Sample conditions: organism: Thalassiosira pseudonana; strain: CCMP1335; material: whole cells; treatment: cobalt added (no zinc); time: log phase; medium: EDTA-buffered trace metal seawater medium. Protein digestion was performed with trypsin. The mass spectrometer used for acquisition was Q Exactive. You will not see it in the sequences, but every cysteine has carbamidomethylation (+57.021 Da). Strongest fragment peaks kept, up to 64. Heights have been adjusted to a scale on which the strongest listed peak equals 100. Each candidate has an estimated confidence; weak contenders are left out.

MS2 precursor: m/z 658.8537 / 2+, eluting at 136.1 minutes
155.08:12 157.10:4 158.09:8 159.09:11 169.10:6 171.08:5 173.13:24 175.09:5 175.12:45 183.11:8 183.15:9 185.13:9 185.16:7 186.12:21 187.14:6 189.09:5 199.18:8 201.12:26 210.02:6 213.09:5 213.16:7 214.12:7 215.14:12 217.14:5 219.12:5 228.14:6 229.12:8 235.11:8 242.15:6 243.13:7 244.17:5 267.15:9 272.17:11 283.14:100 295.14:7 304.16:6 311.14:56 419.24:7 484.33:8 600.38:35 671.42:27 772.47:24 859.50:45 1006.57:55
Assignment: YFFSTATVKPR
Est. probability: 0.99
Monoisotopic mass: 1315.6925 Da; Cleavages seen: 7 of 10; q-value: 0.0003; Precursor neutral mass: 1315.693 Da; Order not shown by the fragments: Y1-F2, T7-K9
Fragment ions:
- y1, 175.12
- y2, 272.17
- y5, 600.38
- y6, 671.42
- y7, 772.47
- y8, 859.50
- y9, 1006.57
- b2, 311.14
- y1-NH3, 158.09
- a2, 283.14
- int(ST-H2O), 171.08
- int(TV-CO), 173.13
- int(TV-H2O), 183.11
- int(ST), 189.09
- int(TV), 201.12
- int(FS), 235.11